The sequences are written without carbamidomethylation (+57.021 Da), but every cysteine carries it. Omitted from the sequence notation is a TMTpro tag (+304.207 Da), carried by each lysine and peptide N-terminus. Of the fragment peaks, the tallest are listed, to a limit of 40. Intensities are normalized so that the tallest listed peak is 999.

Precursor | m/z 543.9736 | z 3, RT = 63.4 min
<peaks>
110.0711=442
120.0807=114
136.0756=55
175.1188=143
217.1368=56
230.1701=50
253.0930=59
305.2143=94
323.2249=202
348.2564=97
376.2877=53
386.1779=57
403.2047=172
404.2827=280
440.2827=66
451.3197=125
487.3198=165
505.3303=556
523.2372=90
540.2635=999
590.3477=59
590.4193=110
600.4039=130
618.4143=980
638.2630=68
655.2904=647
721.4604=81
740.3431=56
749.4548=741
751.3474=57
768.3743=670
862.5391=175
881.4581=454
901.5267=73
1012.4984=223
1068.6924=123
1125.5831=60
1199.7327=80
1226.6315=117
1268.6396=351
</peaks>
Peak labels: imm. H at 110.0711 | y1 at 175.1188 | internal DH at 253.0930 | cleaved tag at 305.2143 | a1 at 376.2877 | y3-NH3 at 386.1779 | y3 at 403.2047 | b1 at 404.2827 | b2-H2O at 487.3198 | b2 at 505.3303 | y4-NH3 at 523.2372 | y4 at 540.2635 | a3 at 590.4193 | b3-H2O at 600.4039 | b3 at 618.4143 | y5-NH3 at 638.2630 | y5 at 655.2904 | a4 at 721.4604 | b4 at 749.4548 | y6-NH3 at 751.3474 | y6 at 768.3743 | b5 at 862.5391 | y7 at 881.4581 | y8 at 1012.4984 | y9 at 1125.5831 | y10 at 1226.6315
Proposed peptides:
- VTLMLLDHNNR (prob. 99%)
Mass error: -0.2 ppm; Intensity explained: 84%; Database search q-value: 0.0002; Measured neutral mass: 1628.899 Da

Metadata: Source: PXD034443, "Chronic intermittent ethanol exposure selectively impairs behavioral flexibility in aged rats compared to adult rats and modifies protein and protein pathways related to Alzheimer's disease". Biological source: Rattus norvegicus. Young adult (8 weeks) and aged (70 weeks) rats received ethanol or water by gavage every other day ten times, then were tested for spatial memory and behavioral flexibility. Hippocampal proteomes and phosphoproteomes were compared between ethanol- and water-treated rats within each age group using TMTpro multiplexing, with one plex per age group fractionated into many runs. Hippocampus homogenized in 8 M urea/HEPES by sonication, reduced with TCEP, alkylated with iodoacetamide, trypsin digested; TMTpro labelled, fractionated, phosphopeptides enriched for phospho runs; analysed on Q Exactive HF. Sample conditions: material: hippocampus; time: aged (70 weeks old at start); tmt mix: ethanol gavage and water gavage rats; fraction: 16. The digesting enzyme was trypsin. MS instrument: Q Exactive HF.